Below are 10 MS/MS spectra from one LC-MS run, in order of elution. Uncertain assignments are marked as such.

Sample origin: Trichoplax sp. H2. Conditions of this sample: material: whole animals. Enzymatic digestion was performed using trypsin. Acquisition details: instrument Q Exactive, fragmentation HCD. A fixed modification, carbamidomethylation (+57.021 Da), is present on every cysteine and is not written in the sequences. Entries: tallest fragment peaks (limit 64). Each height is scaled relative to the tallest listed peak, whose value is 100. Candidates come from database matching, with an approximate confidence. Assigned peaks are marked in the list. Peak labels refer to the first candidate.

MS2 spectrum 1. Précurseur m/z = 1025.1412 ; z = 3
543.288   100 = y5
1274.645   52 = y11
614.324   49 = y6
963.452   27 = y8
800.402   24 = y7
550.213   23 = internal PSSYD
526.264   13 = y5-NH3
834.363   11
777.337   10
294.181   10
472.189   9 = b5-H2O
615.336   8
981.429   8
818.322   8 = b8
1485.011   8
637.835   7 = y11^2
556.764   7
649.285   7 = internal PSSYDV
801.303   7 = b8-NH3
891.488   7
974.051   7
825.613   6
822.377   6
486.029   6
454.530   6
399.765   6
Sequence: MDATANDVPSSYDVQGFPTIYWAPANNK as its M+1 isotope
Posterior probability: 60%

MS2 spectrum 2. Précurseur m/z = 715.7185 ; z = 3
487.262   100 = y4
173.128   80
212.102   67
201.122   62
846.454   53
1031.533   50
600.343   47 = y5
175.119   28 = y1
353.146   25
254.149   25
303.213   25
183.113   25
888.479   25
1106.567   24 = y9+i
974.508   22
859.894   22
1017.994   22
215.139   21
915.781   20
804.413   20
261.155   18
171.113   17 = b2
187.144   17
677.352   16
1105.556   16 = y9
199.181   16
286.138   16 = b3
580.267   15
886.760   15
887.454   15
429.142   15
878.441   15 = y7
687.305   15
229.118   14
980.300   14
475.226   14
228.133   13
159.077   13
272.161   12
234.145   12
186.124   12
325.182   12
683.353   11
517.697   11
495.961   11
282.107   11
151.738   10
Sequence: GIDVQQVSLVINYDIPTNR as its M+1 isotope
Posterior probability: 90%
Explained intensity: 23%

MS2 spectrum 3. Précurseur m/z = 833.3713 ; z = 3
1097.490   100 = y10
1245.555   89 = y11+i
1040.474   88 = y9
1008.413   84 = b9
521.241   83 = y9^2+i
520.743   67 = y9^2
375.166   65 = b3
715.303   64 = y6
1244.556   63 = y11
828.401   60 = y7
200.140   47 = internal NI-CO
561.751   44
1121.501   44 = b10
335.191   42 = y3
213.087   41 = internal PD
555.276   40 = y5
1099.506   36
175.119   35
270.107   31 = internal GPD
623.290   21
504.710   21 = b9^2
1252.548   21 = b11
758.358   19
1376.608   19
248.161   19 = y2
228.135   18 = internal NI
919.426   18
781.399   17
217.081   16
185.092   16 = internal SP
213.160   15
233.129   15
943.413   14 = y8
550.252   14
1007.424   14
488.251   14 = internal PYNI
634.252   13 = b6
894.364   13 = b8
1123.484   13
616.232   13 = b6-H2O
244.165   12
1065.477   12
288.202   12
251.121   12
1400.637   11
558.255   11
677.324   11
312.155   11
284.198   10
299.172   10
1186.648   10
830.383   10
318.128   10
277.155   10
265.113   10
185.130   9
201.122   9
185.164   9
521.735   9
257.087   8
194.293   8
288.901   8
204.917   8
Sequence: KMN[Deamidated]GDSPYNIMFGPDICGYSTK as its M+2 isotope
Posterior probability: 90%
Explained intensity: 69%

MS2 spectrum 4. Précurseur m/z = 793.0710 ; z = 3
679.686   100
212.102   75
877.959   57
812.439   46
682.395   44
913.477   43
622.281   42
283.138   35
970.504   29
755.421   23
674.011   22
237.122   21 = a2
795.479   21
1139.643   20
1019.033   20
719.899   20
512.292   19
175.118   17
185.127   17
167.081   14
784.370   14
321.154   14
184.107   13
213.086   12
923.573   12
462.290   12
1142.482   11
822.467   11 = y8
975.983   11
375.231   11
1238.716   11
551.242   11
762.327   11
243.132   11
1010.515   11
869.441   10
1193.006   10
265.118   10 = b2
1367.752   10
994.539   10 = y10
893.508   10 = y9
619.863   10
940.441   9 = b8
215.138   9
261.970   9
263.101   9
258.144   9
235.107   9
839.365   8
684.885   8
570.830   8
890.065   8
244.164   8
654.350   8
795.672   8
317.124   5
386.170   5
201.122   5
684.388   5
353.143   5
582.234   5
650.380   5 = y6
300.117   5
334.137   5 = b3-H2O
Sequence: TYSVDFQVPDSAATATAFLSGVK as its M+2 isotope
Posterior probability: 60%

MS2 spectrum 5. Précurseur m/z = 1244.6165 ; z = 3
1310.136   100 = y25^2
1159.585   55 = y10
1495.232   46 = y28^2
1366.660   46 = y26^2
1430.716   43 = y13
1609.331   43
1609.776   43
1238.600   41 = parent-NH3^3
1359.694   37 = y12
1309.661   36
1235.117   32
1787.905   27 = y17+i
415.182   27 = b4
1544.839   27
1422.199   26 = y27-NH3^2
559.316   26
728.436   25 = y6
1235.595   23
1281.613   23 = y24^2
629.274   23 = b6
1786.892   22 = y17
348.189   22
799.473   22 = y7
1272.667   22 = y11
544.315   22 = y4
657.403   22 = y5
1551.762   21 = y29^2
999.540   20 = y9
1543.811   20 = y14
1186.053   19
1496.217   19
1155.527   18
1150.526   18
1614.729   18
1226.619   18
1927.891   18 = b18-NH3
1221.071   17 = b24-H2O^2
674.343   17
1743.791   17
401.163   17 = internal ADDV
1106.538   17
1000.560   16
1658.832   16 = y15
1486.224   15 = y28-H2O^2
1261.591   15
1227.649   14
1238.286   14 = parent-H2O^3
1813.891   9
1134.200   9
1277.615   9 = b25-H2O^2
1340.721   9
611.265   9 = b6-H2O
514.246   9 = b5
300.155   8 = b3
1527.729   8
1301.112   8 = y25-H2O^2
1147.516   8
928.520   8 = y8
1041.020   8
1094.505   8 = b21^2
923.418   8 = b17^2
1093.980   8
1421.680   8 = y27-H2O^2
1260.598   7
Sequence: LADDVDLEQIGN[Deamidated]ETHGHVGADLASLCAEAALQQIR as its M+1 isotope
Posterior probability: 90%
Explained intensity: 62%

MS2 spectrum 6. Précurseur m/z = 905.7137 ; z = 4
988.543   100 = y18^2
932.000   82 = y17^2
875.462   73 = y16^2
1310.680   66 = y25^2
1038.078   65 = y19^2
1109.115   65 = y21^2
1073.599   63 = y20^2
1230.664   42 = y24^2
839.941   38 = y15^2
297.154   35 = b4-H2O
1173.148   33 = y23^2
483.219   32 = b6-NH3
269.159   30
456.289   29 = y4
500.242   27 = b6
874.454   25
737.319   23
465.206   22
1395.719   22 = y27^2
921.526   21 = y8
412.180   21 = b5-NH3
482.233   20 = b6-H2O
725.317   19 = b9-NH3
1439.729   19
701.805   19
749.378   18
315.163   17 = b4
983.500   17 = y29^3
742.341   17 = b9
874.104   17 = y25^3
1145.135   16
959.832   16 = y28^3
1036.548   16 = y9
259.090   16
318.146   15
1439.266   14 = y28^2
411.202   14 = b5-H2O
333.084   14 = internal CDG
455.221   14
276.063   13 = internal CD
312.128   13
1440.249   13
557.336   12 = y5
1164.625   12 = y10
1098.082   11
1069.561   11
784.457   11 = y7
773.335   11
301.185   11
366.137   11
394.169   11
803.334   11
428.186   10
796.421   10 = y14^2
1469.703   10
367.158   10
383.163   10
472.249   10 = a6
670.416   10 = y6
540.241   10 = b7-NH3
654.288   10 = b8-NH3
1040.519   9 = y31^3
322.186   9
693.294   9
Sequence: GGTVNAGNASGICDGAAAVILASEQAVKDHNLTPLAR as its M+1 isotope
Posterior probability: 99%
Explained intensity: 75%

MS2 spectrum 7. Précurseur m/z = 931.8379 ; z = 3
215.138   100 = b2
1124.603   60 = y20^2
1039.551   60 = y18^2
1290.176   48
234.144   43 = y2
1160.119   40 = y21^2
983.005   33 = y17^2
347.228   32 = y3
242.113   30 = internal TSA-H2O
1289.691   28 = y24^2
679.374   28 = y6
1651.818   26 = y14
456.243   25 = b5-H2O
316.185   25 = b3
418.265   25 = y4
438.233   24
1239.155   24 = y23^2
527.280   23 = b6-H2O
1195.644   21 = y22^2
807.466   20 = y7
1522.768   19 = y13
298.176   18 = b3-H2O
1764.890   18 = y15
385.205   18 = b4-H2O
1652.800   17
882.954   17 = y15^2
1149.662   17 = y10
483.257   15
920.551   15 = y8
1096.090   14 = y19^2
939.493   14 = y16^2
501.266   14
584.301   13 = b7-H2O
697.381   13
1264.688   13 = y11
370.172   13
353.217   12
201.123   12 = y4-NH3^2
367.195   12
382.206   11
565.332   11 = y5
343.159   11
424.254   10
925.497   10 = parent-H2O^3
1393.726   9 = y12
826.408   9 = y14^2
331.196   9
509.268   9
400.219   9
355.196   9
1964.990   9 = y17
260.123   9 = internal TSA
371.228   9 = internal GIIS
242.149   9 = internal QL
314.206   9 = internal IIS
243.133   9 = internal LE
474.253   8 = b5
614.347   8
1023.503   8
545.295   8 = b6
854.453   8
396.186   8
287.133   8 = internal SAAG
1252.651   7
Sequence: TLTSAAGIISLLEEEDTQLKNFALSK as its M+1 isotope
Posterior probability: 99%
Explained intensity: 77%

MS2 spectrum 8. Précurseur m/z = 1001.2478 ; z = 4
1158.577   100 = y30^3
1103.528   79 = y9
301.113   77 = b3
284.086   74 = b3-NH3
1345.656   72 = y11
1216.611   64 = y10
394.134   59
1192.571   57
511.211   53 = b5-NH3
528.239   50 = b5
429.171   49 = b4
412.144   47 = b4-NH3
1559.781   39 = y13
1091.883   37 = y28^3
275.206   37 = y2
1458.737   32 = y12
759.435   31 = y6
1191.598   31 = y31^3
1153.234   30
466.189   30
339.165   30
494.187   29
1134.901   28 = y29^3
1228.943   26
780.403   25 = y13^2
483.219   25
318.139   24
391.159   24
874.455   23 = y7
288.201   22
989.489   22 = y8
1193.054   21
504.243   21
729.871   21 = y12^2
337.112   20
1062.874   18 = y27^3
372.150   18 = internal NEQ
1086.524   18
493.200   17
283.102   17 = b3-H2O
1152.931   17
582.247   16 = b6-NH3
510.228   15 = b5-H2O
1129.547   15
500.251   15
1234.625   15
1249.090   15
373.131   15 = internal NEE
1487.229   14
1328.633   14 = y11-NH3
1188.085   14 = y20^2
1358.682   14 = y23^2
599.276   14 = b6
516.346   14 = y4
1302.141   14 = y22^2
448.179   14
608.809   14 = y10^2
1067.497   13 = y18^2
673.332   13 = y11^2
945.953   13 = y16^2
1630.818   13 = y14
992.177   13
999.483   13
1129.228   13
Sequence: GNEQVAESTLQQLIDKINEEMATLEINDDNEQIKK as its M+1 isotope
Posterior probability: 85%
Explained intensity: 68%

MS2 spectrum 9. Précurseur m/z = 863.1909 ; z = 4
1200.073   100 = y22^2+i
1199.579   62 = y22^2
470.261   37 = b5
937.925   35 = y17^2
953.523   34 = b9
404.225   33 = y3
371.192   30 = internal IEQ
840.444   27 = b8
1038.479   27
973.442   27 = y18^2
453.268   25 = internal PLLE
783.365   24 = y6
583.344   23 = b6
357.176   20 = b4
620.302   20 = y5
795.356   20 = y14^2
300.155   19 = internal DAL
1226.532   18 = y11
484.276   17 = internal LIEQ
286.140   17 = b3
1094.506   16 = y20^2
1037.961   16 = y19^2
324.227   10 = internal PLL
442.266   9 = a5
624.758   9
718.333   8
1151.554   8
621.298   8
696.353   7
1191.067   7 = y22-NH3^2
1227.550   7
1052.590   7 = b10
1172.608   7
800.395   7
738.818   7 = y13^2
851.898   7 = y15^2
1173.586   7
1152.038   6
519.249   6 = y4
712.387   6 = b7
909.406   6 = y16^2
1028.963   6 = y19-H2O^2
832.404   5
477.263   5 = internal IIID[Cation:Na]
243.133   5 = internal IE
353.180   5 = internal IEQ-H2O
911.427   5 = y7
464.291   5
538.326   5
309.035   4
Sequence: AVDALIEQLVPLLEAGDIIIDGGNSQYTDTQR with a sodium ion in place of a proton (+21.982 Da) (unlocalised)
Posterior probability: 90%

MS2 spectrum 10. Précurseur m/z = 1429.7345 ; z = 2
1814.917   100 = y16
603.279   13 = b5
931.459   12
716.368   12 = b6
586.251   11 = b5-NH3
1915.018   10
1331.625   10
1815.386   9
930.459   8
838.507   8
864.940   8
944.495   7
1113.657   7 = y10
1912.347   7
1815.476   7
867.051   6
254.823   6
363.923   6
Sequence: NLM[Oxidation]DLIDLVPSLCEDLLSSIDQPLK as its M+1 isotope
Posterior probability: 60%